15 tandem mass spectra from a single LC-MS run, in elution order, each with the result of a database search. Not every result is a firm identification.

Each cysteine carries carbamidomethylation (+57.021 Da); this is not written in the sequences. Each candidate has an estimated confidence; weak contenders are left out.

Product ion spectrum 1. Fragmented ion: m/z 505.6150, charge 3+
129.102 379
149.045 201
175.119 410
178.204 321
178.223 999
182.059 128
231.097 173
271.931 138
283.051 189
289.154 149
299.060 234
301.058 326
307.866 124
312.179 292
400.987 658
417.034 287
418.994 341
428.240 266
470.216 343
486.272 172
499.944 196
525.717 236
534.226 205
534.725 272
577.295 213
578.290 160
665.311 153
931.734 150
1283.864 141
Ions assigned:
175.119 y1 +R
312.179 y2 +H
577.295 y4 +HQ
289.154 y4++
486.272 b4
499.944 precursor-NH3+++
Top hit: RIESPLK[+114.0429]HQHR
ID confidence: 90%

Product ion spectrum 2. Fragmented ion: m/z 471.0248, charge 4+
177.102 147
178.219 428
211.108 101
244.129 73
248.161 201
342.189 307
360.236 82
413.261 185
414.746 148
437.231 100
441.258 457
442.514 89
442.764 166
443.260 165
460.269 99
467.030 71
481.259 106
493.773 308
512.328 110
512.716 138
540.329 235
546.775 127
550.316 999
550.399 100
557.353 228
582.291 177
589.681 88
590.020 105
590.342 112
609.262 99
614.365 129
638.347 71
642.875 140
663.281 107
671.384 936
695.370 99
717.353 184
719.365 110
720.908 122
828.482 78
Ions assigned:
717.353 y7
437.231 y8++ +R
493.773 y9++ +I
550.316 y10++ +I
671.384 y11++ +K[+114.0429]
342.189 b3 +RGQ
441.258 b4 +V
540.329 b5 +V
413.261 a4
512.328 a5
Top hit: RGQVVK[+114.0429]IIRPSETAGR
ID confidence: 90%

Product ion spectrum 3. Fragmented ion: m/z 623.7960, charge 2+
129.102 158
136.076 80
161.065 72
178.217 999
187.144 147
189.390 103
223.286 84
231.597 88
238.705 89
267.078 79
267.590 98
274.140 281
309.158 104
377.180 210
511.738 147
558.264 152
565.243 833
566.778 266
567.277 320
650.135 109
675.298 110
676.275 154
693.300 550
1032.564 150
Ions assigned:
377.180 y3 +SDR
565.243 y5 +GM
693.300 y6 +Q
511.738 y8++ +SK[+114.0429]
675.298 y6-H2O
676.275 y6-NH3
Top hit: [-17.0265]-QISK[+114.0429]QGMSDR
ID confidence: 90%

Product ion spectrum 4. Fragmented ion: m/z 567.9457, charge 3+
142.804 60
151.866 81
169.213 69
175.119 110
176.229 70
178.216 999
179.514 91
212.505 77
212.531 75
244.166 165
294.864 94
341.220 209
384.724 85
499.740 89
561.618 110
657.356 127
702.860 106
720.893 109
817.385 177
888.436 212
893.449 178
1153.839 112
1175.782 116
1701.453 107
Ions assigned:
244.166 y2 +PK
657.356 y6
817.385 y7 +C
888.436 y8 +A
499.740 y9-H2O++
Top hit: QDLSK[+114.0429]QACEGNLPK
ID confidence: 90%

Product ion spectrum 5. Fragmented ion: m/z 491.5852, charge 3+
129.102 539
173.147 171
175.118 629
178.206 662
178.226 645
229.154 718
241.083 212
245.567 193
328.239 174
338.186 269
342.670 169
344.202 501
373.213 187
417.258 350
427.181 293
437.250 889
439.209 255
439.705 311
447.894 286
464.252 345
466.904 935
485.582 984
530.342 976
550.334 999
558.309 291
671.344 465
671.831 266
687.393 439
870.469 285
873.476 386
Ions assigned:
175.118 y1 +R
338.186 y2 +Y
437.250 y3 +V
550.334 y4 +L
687.393 y5 +H
344.202 y5++
873.476 y6 +W
558.309 y7++ +K[+114.0429]
485.582 precursor-H2O+++
Top hit: QGDGK[+114.0429]WHLVYR
ID confidence: 99%

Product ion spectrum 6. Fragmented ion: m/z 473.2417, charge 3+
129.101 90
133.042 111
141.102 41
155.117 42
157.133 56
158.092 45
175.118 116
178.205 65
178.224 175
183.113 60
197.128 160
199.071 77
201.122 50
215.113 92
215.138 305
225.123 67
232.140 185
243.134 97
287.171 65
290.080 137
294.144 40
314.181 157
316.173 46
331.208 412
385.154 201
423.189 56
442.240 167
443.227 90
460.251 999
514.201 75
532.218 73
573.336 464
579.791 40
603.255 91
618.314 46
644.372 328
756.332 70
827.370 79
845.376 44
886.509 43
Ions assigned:
175.118 y1 +R
232.140 y2 +G
331.208 y3 +V
460.251 y4 +E
573.336 y5 +I
287.171 y5++
644.372 y6 +A
886.509 y7 +K[+114.0429]
243.134 b2 +EL
845.376 b6
158.092 y1-NH3
215.113 y2-NH3
314.181 y3-NH3
442.240 y4-H2O
443.227 y4-NH3
225.123 b2-H2O
385.154 b3-H2O
514.201 b4-H2O
756.332 b5-H2O
827.370 b6-H2O
215.138 a2
290.080 internal CE
532.218 internal CEK[+114.0429]
603.255 internal CEK[+114.0429]A
133.042 Imm-C(cam)
Top hit: ELCEK[+114.0429]AIEVGR
ID confidence: 99%

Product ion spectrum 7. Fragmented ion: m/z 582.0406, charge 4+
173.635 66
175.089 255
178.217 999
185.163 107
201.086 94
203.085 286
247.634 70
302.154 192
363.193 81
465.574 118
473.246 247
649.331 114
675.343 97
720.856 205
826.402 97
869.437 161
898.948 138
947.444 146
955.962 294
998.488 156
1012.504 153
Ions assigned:
363.193 y6++
869.437 y8 +GS
998.488 y9 +E
720.856 y12++ +K[+114.0429]EA
898.948 y15++ +EQV
955.962 y16++ +N
1012.504 y17++ +L
675.343 y17+++
203.085 b2 +MA
302.154 b3 +V
947.444 y16-NH3++
175.089 a2
201.086 internal EA
Top hit: MAVLNEQVK[+114.0429]EAEGSSAEYKK
ID confidence: 90%

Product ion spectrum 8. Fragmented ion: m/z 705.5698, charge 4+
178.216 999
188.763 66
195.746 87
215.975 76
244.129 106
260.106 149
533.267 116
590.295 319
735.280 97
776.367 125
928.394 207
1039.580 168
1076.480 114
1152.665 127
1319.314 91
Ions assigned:
533.267 y4
590.295 y5 +G
776.367 y6 +W
1076.480 y10
928.394 b9
Top hit: FNAHGDANTIVCNSK[+114.0429]DGGAWGTEQR
ID confidence: 60%
Other candidates: something unlisted (40%)

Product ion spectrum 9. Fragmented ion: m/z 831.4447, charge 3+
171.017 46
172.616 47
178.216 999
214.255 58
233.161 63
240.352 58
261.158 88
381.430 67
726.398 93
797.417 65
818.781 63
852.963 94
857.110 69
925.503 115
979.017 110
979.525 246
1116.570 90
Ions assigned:
726.398 y6
797.417 y7 +A
925.503 y8 +Q
979.017 y17++
1116.570 y19++ +FQ
261.158 b2 +LF
852.963 y15-H2O++
233.161 a2
979.525 y17++ M+1
Top hit: LFFQPHQAGLSK[+114.0429]VQAAEHTLR
ID confidence: 90%

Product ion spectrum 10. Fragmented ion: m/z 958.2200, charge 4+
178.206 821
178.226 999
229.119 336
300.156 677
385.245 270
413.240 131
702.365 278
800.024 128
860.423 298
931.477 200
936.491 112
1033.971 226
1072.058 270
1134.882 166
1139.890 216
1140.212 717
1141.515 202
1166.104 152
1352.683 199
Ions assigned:
702.365 y6
860.423 y8 +SA
931.477 y9 +A
1352.683 y14
1139.890 y31+++
229.119 b2 +VE
300.156 b3 +A
413.240 b4 +I
385.245 a4
Top hit: VEAIPNCK[+114.0429]SEEETSPLVTHQNPAGPVASAPELESK
ID confidence: 60%
Other candidates: something unlisted (40%)

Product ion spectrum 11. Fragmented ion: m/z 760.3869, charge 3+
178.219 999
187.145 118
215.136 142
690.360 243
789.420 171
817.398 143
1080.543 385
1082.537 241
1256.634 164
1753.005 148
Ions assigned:
690.360 y5
789.420 y6 +V
1080.543 y9 +GYA
1256.634 b14
1082.537 b12-H2O
Top hit: LPAVSSVACGASVGYAVTK[+114.0429]DGR
ID confidence: 60%
Other candidates: something unlisted (40%)

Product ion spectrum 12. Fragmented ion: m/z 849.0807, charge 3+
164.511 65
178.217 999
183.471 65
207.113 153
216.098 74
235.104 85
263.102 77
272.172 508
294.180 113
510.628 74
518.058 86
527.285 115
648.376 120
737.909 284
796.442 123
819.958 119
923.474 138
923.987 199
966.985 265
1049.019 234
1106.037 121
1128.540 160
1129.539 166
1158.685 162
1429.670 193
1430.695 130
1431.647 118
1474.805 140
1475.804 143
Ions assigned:
1158.685 y8
648.376 y9++ +H
923.474 y15++
966.985 y16++ +S
235.104 b2 +SF
207.113 a2
Top hit: SFTNYSGGYSADHPVIK[+114.0429]VFWR
ID confidence: 90%

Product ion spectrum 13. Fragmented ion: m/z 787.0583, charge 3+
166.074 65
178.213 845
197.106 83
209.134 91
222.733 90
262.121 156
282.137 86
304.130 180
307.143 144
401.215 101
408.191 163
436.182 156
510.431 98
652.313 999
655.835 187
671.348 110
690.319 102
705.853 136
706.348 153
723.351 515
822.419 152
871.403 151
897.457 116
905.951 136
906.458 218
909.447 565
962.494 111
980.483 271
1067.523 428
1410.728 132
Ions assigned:
307.143 y2 +CK
408.191 y3 +T
652.313 y5 +PF
723.351 y6 +A
822.419 y7 +V
909.447 y8 +S
980.483 y9 +A
1067.523 y10 +S
705.853 y12++ +TK[+114.0429]
905.951 y16++
962.494 y17++ +L
436.182 b4
304.130 b3-H2O
690.319 b7-NH3
262.121 internal FN
401.215 internal K[+114.0429]SA
906.458 y16++ M+1
Top hit: SSFNLGTIETK[+114.0429]SASVAPFTCK
ID confidence: 99%

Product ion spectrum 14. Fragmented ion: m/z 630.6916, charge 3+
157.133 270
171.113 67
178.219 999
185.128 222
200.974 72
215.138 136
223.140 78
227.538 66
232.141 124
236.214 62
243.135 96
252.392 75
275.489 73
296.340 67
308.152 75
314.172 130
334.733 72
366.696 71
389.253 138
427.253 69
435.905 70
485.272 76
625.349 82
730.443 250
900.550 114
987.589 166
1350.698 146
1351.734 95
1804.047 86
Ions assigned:
389.253 y2 +K[+114.0429]K
730.443 y5 +VLE
900.550 y7 +GI
987.589 y8 +S
625.349 y10++ +DF
185.128 b2 +AL
314.172 b3 +E
427.253 b4 +I
157.133 a2
485.272 internal LEK[+114.0429]
Top hit: ALEIITDFSGIVLEK[+114.0429]K
ID confidence: 95%
Other candidates: ALEIITDFSGIVLEKK[+114.0429] (5%)

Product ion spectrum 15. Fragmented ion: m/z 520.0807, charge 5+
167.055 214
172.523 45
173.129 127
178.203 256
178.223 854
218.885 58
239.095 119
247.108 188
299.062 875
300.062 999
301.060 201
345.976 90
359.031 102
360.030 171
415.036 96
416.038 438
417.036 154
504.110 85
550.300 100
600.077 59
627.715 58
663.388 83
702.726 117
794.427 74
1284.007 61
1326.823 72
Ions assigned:
550.300 y5
663.388 y6 +L
794.427 y7 +M
Top hit: EYSLEEVK[+114.0429]ELLNKLMLMSGKK
ID confidence: 35%
Other candidates: EYSLEEVKELLNK[+114.0429]LMLMSGKK (25%); something unlisted (40%)

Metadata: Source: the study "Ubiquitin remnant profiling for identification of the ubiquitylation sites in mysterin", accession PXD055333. organism=Homo sapiens. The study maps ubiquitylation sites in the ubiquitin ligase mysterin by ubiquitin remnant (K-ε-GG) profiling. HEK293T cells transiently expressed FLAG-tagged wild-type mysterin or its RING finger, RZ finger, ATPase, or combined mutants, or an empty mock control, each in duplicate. HEK293T lysates trypsin-digested; K-ε-GG ubiquitin remnant peptides enriched (PTMScan kit); EASY-nLC 1200 C18 120-min gradient; Orbitrap Fusion Lumos DDA, HCD 30%. Sample details: strain: HEK293T; material: cells; genotype: mysterin wild type overexpression; extract: K-ε-GG ubiquitin remnant peptide enrichment. Peptides were generated by digestion with trypsin. For these measurements the instrument was Orbitrap Fusion Lumos and fragmentation was done by HCD.